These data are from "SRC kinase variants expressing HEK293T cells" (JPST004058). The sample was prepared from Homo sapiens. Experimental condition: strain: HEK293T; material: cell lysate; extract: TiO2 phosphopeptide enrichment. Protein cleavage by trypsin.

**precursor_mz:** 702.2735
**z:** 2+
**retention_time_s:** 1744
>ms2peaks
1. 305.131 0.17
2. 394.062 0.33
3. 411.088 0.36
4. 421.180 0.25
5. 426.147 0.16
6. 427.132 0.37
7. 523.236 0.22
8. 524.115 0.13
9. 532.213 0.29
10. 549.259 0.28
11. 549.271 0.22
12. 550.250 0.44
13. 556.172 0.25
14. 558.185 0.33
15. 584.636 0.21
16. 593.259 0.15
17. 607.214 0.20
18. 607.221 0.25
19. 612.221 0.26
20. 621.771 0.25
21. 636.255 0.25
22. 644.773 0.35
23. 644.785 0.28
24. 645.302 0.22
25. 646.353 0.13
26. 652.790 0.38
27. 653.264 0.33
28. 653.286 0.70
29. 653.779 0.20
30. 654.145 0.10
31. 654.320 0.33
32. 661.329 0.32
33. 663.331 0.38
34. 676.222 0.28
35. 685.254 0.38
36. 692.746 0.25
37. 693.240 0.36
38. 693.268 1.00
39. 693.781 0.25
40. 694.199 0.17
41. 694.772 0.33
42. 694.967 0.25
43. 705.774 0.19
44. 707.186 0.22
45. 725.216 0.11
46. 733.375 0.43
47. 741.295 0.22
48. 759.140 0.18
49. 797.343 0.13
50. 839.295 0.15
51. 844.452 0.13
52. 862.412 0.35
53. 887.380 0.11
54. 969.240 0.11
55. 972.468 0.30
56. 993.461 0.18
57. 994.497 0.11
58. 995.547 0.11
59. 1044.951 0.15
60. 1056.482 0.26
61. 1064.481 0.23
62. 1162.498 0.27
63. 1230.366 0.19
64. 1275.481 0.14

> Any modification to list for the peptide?
Reportable modification: yes; phosphorylation on S3.

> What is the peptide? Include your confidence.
{"QDS[+79.9663]MEALQMDR": "99%"}

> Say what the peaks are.
421.18: y3, 733.38: y6, 862.41: y7, 993.46: y8, 1275.48: y10, 411.09: b3, 532.21: y4-NH3, 645.30: y5-NH3, 394.06: b3-NH3, 524.12: b4-H2O, 654.15: b5-NH3, 653.29: precursor-H3PO4++, 693.27: precursor-H2O++

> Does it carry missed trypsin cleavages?
No missed sites.

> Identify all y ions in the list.
y3, y6, y7, y8 and y10.

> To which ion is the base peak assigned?
The signal at m/z 693.268 is annotated precursor-H2O++: the whole peptide after loss of water.